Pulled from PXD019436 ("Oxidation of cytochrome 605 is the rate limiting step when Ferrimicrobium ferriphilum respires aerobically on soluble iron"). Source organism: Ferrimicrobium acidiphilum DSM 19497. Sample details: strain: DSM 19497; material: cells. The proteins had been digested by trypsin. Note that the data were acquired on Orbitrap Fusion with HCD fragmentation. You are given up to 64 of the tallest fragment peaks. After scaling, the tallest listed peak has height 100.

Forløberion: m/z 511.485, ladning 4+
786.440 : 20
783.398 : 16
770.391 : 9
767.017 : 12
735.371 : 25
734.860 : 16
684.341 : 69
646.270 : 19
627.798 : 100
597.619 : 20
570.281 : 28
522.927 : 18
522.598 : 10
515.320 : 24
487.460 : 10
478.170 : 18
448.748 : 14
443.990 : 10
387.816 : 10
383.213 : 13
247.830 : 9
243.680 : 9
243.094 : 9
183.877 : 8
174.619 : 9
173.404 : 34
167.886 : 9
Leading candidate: SM(+15.99)QDPTLDDEIRQDHAR
Estimated confidence: high
Elemental formula: C81H131N27O33S | Bond coverage: 6 of 16 | Taxon: Ferrimicrobium acidiphilum | Residues the ladder does not order: S1-D4, D9-D14, H15-R17
Fragment annotation: 627.798 y10++; 684.341 y11++; 570.281 y9++; 478.170 b4; 522.927 y13+++ iso1; 783.398 y13++; 734.860 y12++; 383.213 y3; 522.598 y13+++